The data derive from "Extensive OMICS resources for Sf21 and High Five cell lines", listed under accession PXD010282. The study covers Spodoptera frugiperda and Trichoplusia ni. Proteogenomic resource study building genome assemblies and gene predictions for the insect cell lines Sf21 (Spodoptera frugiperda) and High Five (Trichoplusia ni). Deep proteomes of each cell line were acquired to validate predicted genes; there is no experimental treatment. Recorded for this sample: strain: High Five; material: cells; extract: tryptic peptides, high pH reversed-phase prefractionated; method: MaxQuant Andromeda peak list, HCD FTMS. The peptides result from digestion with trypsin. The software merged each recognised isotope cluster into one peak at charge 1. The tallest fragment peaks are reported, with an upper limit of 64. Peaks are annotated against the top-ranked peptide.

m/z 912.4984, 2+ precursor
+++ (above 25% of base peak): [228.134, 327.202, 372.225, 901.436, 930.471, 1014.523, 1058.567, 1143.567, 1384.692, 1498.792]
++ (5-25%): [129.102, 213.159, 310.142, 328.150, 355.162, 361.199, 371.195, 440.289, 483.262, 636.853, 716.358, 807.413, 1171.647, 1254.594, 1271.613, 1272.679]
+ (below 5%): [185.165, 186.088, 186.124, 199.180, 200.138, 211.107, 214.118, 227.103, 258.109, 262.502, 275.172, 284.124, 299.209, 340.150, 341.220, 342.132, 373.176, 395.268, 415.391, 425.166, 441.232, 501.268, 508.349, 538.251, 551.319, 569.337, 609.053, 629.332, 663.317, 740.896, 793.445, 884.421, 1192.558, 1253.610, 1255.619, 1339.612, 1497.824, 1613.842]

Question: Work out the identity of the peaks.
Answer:
  275.172 y3
  372.225 y4
  501.268 y5
  629.332 y6
  716.358 y7
  901.436 y9
  1014.523 y10
  1143.567 y11
  1271.613 y12
  228.134 b2
  327.202 b3
  440.289 b4
  129.102 y1-H2O
  483.262 y5-H2O
  884.421 y9-NH3
  1253.610 y12-H2O
  1254.594 y12-NH3
  740.896 y14-NH3 2+
  211.107 b2-NH3
  793.445 b7-NH3
  200.138 a2
  299.209 a3
  185.165 internal-VL-CO
  186.088 internal-GQ
  186.124 internal-NV-CO
  213.159 internal-VL
  214.118 internal-NV
  227.103 internal-EP
  258.109 internal-QE
  284.124 internal-EPG
  355.162 internal-QEP
  371.195 internal-LQE

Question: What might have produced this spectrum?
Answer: LNVLLQEIGQSQEPGAK, probability 99%